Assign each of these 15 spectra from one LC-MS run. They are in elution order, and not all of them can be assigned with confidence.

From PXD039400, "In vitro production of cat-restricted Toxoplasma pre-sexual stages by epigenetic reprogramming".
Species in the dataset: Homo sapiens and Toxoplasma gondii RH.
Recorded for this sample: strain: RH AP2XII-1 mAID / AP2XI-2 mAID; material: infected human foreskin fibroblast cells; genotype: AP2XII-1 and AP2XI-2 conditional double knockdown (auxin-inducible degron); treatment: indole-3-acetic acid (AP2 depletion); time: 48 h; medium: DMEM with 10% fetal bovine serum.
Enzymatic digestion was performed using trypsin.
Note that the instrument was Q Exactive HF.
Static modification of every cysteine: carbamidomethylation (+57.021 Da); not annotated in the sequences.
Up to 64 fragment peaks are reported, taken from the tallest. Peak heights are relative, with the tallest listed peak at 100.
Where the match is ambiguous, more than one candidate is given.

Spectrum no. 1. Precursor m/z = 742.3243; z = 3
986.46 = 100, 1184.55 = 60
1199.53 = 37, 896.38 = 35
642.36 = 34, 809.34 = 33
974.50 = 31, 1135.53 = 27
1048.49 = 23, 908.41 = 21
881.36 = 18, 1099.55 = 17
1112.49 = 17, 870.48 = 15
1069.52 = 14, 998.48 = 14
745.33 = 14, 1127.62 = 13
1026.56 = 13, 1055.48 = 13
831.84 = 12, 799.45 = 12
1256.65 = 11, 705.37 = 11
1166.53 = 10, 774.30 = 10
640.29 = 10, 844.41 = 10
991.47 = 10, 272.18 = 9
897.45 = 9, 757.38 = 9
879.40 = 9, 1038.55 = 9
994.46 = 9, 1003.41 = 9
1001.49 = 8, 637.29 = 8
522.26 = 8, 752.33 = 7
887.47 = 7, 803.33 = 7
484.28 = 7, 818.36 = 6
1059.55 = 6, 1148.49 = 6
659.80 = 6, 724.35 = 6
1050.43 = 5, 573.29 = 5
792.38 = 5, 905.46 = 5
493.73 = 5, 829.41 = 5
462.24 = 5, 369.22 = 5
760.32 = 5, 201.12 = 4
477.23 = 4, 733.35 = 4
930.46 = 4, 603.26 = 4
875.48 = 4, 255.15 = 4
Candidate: LMHGDEGGDHVGIGDDGEVDLS at M+1
How sure: good
Bonds covered: 7 of 21
Precursor neutral mass: 2223.951 Da (M+1 peak)
Ions assigned: 201.12 = y2-H2O; 603.26 = b12++; 659.80 = b13++; 803.33 = b16++; 831.84 = b17++; 896.38 = b18++; 1003.41 = b20++; 1112.49 = parent++; 1148.49 = b11

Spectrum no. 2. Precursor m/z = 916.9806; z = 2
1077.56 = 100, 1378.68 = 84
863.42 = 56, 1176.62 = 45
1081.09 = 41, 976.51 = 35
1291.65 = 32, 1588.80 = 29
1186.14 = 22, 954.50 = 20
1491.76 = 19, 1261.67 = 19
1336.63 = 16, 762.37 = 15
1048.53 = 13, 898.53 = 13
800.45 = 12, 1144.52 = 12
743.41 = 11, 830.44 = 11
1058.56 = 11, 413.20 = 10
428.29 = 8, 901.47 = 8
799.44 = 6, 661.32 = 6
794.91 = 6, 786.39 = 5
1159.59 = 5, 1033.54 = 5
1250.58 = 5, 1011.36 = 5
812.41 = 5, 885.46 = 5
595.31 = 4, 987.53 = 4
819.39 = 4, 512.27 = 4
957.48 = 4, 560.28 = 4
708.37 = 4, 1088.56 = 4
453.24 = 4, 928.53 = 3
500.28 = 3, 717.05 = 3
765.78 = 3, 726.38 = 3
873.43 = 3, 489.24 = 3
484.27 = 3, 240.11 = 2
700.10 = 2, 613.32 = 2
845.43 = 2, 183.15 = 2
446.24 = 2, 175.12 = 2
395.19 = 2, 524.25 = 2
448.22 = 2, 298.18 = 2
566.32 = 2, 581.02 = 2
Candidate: ATAPLSDVTITTTAGQER at M+1
How sure: firm
Bonds covered: 14 of 17
Precursor neutral mass: 1831.947 Da (M+1 peak)
Ions assigned: 175.12 = y1; 298.18 = internal-PLS; 413.20 = internal-PLSD; 489.24 = y4; 512.27 = internal-PLSDV; 560.28 = y5; 613.32 = internal-PLSDVT; 661.32 = y6; 762.37 = y7; 786.39 = y15-NH3++; 794.91 = y15++; 830.44 = y16++; 863.42 = y8; 976.51 = y9; 1077.56 = y10; 1159.59 = y11-NH3; 1176.62 = y11; 1291.65 = y12; 1378.68 = y13; 1491.76 = y14; 1588.80 = y15

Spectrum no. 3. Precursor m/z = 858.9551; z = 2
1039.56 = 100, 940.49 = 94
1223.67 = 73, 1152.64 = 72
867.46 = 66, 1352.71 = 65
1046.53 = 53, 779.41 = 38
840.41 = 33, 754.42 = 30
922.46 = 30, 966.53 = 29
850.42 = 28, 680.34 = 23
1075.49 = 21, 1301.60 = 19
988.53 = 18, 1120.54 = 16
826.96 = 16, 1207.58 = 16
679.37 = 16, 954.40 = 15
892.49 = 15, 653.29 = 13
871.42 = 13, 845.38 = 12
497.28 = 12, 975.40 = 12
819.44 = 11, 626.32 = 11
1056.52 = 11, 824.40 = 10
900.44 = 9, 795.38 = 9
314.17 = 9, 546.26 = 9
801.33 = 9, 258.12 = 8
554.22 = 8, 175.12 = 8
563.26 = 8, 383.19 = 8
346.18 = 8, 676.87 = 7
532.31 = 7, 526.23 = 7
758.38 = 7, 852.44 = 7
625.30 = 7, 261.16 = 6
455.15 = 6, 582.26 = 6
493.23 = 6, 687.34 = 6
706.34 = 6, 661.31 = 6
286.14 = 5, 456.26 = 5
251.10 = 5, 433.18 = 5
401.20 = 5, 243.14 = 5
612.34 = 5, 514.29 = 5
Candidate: YSIEALVADKEHVNK at M+1
How sure: firm
Bonds covered: 10 of 14
Precursor neutral mass: 1715.896 Da (M+1 peak)
Ions assigned: 243.14 = internal-IE; 251.10 = b2; 261.16 = y2; 286.14 = internal-VAD; 314.17 = internal-IEA; 346.18 = b3-H2O; 401.20 = internal-SIEA; 493.23 = b4; 497.28 = y4; 546.26 = b5-H2O; 612.34 = y11++; 626.32 = y5; 676.87 = y12++; 754.42 = y6; 852.44 = y7-NH3; 922.46 = y8-H2O; 940.49 = y8; 1039.56 = y9; 1152.64 = y10; 1223.67 = y11; 1352.71 = y12

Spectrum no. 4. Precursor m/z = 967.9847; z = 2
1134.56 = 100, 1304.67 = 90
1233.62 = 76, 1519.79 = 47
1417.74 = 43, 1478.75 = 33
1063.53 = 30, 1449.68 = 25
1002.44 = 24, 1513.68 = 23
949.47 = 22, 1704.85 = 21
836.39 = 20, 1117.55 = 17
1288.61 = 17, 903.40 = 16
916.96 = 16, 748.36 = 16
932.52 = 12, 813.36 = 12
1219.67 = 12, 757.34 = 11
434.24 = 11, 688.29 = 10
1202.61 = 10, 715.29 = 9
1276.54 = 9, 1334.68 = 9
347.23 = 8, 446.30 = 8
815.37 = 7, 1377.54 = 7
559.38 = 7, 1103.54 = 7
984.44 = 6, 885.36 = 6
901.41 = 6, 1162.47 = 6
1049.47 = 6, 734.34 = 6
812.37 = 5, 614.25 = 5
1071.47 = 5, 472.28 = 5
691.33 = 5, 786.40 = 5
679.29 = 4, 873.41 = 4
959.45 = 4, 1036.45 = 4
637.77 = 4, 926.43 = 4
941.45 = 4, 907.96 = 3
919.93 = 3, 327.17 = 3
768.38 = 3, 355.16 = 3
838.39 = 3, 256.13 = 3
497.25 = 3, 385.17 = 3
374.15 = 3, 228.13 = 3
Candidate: TPGAEGSDTSVCNVIVTVK at M+1
How sure: firm
Bonds covered: 10 of 18
Precursor neutral mass: 1933.955 Da (M+1 peak)
Ions assigned: 228.13 = a3; 256.13 = b3; 327.17 = b4; 347.23 = y3; 446.30 = y4; 559.38 = y5; 715.29 = b8; 885.36 = b10-H2O; 907.96 = y18-H2O++; 916.96 = y18++; 932.52 = y8; 984.44 = b11-H2O; 1002.44 = b11; 1162.47 = b12; 1219.67 = y11; 1478.75 = y14

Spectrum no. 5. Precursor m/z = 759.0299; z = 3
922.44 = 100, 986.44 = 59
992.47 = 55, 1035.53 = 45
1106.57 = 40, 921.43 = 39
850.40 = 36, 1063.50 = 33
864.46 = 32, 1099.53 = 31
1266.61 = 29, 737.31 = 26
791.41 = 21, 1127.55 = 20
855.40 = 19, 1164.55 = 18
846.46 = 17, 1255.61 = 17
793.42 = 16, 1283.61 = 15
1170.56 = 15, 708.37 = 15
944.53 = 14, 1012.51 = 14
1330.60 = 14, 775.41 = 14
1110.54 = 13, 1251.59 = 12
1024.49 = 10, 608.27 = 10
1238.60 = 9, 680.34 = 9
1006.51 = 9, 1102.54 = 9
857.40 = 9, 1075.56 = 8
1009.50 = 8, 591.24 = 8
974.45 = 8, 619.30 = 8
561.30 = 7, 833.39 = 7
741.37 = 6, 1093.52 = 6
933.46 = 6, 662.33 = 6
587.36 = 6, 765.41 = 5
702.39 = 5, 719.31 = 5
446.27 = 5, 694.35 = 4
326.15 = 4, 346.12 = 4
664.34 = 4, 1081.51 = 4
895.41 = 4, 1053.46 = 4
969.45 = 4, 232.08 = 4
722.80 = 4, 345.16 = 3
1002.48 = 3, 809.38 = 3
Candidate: TVHTGPSIACSTAAALEW[Dioxidation]NEK
How sure: good
Bonds covered: 12 of 20
Precursor neutral mass: 2274.068 Da
Ions assigned: 345.16 = internal-IAC; 591.24 = y4-NH3; 608.27 = y4; 662.33 = b7-H2O; 680.34 = b7; 737.31 = y5; 775.41 = b8-H2O; 793.42 = b8; 850.40 = y6; 864.46 = b9; 921.43 = y7; 969.45 = y18++; 974.45 = y8-H2O; 992.47 = y8; 1024.49 = b10; 1063.50 = y9; 1093.52 = b11-H2O; 1164.55 = y10; 1251.59 = y11; 1255.61 = a13; 1283.61 = b13

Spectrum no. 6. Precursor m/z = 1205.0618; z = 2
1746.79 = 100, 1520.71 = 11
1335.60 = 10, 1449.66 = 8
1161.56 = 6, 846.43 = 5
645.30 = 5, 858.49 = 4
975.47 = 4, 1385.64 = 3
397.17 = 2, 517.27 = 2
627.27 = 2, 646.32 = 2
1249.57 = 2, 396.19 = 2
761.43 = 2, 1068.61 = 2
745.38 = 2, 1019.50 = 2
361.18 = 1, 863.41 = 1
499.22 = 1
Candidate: QGLDFTPEANSSWETVEGVGER at M+1
How sure: firm
Bonds covered: 11 of 21
Precursor neutral mass: 2408.109 Da (M+1 peak)
Ions assigned: 361.18 = y3; 396.19 = b4-H2O; 397.17 = b4-NH3; 517.27 = y5; 646.32 = y6; 745.38 = y7; 846.43 = y8; 975.47 = y9; 1161.56 = y10; 1335.60 = y12; 1449.66 = y13; 1520.71 = y14; 1746.79 = y16

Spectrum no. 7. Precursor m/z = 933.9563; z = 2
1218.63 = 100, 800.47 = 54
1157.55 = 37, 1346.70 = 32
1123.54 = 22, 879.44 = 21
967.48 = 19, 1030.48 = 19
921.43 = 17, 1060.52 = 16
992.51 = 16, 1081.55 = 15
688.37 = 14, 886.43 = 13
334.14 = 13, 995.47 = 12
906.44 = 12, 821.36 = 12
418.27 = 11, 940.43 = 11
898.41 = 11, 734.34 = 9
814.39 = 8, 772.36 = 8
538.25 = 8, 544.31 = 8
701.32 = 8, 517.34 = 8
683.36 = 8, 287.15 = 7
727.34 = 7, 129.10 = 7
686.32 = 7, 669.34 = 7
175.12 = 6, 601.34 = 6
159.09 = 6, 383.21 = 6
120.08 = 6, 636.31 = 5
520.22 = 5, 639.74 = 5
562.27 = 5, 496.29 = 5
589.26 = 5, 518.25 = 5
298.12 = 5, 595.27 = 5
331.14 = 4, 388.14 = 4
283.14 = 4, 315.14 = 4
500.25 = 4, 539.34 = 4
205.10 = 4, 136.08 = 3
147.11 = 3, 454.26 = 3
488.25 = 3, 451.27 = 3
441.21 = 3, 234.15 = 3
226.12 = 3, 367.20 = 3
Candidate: FGEWQSETTPWVLASK at M+1
How sure: firm
Bonds covered: 9 of 15
Precursor neutral mass: 1865.898 Da (M+1 peak)
Ions assigned: 120.08 = F immonium; 129.10 = y1-H2O; 147.11 = y1; 159.09 = W immonium; 205.10 = b2; 234.15 = y2; 334.14 = b3; 383.21 = internal-PWV; 418.27 = y4; 496.29 = internal-PWVL; 517.34 = y5; 520.22 = b4; 800.47 = y7; 1218.63 = y11; 1346.70 = y12

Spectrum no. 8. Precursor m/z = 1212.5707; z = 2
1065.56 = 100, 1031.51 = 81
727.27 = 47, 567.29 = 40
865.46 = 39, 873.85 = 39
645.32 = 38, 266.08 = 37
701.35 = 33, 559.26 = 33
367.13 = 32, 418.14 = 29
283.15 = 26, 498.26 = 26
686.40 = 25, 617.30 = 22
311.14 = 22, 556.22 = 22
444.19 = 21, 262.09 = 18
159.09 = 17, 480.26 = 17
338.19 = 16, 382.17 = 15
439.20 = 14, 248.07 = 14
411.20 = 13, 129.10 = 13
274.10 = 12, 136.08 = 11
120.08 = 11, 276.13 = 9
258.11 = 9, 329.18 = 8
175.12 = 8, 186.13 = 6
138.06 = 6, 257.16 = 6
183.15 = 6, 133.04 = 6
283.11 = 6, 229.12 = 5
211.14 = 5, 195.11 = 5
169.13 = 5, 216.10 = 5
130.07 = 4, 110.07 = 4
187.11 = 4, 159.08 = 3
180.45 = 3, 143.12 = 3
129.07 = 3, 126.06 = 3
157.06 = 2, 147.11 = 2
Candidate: YFAGKPISAEFISDAVWSSTCS at M+1
How sure: good
Bonds covered: 7 of 21
Precursor neutral mass: 2423.127 Da (M+1 peak)
Ions assigned: 120.08 = F immonium; 133.04 = C(cam) immonium; 136.08 = Y immonium; 159.09 = W immonium; 248.07 = y2-H2O; 257.16 = internal-AGK; 266.08 = y2; 274.10 = internal-SDA; 276.13 = internal-FAG; 283.15 = a2; 311.14 = b2; 367.13 = y3; 382.17 = b3; 411.20 = a4; 439.20 = b4; 498.26 = internal-PISAE; 567.29 = b5; 727.27 = y6

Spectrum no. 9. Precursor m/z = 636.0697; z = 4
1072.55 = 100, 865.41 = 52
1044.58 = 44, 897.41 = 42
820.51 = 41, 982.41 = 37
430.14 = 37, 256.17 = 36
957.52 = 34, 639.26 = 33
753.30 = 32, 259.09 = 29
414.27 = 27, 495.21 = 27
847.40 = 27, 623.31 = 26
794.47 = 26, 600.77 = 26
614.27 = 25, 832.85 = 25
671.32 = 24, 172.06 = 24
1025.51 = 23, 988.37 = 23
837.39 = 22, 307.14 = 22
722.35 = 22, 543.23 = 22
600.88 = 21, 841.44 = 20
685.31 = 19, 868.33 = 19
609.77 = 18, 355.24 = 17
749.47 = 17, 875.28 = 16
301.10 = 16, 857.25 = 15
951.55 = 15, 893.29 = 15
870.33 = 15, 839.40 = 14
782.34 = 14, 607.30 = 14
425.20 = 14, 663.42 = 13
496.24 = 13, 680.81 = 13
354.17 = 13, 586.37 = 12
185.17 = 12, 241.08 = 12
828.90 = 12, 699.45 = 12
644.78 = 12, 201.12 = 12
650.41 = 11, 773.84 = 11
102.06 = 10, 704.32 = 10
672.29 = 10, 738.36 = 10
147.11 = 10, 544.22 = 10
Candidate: VGVVLSGGQAAGGHNVICGIFDYVK with an aluminium ion in place of three protons (+23.958 Da) (unlocalised)
How sure: tentative
Precursor neutral mass: 2540.250 Da
Ions assigned: 147.11 = y1; 256.17 = b3; 355.24 = b4; 837.39 = y15++; 847.40 = y7-H2O; 865.41 = y7

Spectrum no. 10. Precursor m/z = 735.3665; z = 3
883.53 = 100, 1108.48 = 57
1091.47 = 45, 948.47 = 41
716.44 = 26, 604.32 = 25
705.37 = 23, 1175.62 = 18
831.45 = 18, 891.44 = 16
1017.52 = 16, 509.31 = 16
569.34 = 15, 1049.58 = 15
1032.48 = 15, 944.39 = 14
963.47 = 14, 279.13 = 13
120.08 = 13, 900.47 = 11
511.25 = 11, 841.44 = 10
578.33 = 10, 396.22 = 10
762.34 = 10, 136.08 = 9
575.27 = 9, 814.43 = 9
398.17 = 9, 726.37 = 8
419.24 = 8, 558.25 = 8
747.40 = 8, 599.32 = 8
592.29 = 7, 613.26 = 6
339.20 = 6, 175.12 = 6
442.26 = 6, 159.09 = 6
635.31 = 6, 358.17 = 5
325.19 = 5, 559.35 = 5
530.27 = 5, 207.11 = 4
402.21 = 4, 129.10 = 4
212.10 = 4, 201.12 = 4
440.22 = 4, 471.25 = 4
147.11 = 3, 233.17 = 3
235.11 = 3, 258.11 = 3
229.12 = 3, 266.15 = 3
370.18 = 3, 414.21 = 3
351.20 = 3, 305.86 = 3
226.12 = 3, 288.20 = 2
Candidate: AYYLLDEIICGGELQETSK at M+2
How sure: firm
Bonds covered: 9 of 18
Precursor neutral mass: 2203.078 Da (M+2 peak)
Ions assigned: 129.10 = y1-H2O; 136.08 = Y immonium; 147.11 = y1; 159.09 = y3-H2O++; 207.11 = a2; 235.11 = b2; 370.18 = a3; 398.17 = b3; 440.22 = internal-YYL; 471.25 = internal-LLDE; 511.25 = b4; 575.27 = y5-NH3; 592.29 = y5; 705.37 = y6; 891.44 = y8; 948.47 = y9; 963.47 = b8-H2O; 1091.47 = y10-NH3; 1108.48 = y10

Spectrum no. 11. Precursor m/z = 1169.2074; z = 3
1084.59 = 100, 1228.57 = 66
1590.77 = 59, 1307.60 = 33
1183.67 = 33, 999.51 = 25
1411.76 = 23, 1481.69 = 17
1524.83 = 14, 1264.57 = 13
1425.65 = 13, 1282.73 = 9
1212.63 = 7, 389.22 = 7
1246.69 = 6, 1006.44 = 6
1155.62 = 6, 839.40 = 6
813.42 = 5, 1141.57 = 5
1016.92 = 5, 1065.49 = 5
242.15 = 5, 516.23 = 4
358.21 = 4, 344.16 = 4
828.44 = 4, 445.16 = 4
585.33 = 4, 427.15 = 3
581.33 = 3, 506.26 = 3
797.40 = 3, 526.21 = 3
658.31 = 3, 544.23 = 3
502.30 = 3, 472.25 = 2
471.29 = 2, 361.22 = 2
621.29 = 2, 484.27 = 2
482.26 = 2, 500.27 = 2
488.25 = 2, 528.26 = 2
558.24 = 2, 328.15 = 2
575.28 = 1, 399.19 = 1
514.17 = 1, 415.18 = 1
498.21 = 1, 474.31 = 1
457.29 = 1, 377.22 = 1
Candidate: EAEDVLSFSAPTEAINEYEVAREDAFDEMVK at M+1
How sure: fair
Other candidates: EAEDVLSFSAPTEAIN[Deamidated]EYEVAREDAFDEMVK (speculative)
A deamidated peptide is hard to tell from a heavier isotope of the unmodified one.
Precursor neutral mass: 3504.600 Da (M+1 peak)
Ions assigned, taking the likeliest candidate: 328.15 = internal-PTE; 377.22 = y3; 399.19 = internal-APTE; 415.18 = internal-AEDV; 427.15 = b4-H2O; 445.16 = b4; 488.25 = y4-H2O; 506.26 = y4; 516.23 = a5; 526.21 = b5-H2O; 544.23 = b5; 621.29 = y5; 839.40 = y7; 1228.57 = y21++; 1307.60 = y23++

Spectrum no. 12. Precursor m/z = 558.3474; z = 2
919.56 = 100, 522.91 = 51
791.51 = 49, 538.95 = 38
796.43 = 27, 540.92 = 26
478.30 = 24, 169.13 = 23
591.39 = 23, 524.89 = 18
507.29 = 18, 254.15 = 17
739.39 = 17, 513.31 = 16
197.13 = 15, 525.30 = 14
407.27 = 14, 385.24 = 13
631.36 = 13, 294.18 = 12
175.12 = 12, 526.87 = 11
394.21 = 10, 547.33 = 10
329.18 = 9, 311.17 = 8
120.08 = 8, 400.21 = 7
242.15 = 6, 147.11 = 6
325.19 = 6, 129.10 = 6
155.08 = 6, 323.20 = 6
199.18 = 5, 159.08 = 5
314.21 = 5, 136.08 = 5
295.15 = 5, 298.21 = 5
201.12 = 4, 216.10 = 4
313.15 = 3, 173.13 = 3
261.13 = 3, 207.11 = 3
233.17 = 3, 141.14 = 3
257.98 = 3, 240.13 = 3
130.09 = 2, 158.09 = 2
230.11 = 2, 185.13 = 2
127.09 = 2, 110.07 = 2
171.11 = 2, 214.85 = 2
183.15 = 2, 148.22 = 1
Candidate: [Delta:H(2)C(2)]-VAGASLLALFK
How sure: good
Bonds covered: 8 of 10
Precursor neutral mass: 1114.680 Da
Ions assigned: 120.08 = F immonium; 129.10 = y1-H2O; 130.09 = y1-NH3; 147.11 = y1; 169.13 = a2; 173.13 = internal-SL-CO; 185.13 = internal-LA; 197.13 = b2; 201.12 = internal-SL; 216.10 = internal-GAS; 254.15 = b3; 294.18 = y2; 314.21 = internal-SLL; 325.19 = b4; 329.18 = internal-GASL; 385.24 = internal-ASLL; 394.21 = b5-H2O; 407.27 = y3; 478.30 = y4; 507.29 = b6-H2O; 525.30 = b6; 591.39 = y5; 791.51 = y7; 919.56 = y9

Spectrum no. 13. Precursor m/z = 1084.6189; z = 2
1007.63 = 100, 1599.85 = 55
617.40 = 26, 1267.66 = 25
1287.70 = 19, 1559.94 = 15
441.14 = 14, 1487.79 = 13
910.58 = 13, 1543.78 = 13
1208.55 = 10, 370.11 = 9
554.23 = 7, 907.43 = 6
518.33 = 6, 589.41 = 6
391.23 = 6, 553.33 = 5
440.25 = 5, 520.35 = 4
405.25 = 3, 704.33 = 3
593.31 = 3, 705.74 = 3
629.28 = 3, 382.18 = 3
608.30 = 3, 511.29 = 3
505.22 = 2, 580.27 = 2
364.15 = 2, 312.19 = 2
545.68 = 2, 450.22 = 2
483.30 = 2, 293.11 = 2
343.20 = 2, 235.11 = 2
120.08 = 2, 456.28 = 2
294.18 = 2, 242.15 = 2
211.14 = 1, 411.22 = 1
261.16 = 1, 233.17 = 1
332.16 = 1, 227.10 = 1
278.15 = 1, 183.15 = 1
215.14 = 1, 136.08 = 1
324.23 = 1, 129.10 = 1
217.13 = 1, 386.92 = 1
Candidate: SGVYEAPITQLPPPLLVPFK at M+2
How sure: speculative
Precursor neutral mass: 2167.223 Da (M+2 peak)
Ions assigned: 120.08 = F immonium; 129.10 = y1-H2O; 136.08 = Y immonium; 294.18 = y2; 324.23 = internal-PLL; 343.20 = internal-ITQ; 364.15 = internal-YEA; 391.23 = y3; 405.25 = internal-LPPP; 440.25 = internal-PITQ; 456.28 = internal-ITQL; 518.33 = internal-PPPLL; 520.35 = internal-PPLLV; 553.33 = internal-PITQL; 617.40 = internal-PPPLLV; 704.33 = b7; 910.58 = y8; 1007.63 = y9; 1559.94 = y14

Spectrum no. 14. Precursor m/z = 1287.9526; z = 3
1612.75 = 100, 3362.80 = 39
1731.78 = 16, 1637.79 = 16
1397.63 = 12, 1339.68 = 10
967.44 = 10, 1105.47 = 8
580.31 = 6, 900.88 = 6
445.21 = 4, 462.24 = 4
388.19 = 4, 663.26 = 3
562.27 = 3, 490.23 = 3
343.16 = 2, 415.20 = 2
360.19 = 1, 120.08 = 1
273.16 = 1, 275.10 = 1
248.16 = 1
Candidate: DGLGFFPSTFDDEQQIQTLILQREDEEEGGAFTK at M+1
How sure: tentative
Precursor neutral mass: 3860.836 Da (M+1 peak)
Ions assigned: 120.08 = F immonium; 248.16 = y2; 343.16 = b4; 462.24 = a5; 490.23 = b5; 580.31 = y6; 663.26 = internal-PSTFDD; 967.44 = y9

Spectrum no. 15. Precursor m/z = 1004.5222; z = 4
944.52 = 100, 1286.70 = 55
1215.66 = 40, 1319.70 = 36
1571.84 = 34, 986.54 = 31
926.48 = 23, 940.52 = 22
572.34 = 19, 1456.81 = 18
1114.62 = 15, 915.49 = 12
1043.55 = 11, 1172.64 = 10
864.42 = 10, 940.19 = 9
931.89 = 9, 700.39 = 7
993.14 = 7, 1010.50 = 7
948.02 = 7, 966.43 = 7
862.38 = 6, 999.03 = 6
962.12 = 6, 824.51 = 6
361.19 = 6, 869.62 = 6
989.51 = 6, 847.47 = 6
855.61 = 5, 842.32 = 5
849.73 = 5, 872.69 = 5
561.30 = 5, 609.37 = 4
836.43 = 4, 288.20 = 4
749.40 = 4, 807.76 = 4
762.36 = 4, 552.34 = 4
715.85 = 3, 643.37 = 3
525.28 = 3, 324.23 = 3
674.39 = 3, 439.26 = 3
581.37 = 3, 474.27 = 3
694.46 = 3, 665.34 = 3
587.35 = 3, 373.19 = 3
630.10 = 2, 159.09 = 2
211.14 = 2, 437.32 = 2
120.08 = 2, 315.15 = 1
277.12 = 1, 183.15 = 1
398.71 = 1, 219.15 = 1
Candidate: FVNLLGDNLYPHGVTSAVDPLWQSAFEVPFGAPSLQK at M+1
How sure: good
Bonds covered: 11 of 36
Precursor neutral mass: 4014.060 Da (M+1 peak)
Ions assigned: 120.08 = F immonium; 159.09 = W immonium; 219.15 = a2; 361.19 = b3; 373.19 = internal-PFGA; 474.27 = b4; 525.28 = internal-PLWQ; 572.34 = y5; 587.35 = b5; 643.37 = y6; 700.39 = y7; 847.47 = y8; 944.52 = y9; 986.54 = b9; 1172.64 = y11; 1319.70 = y12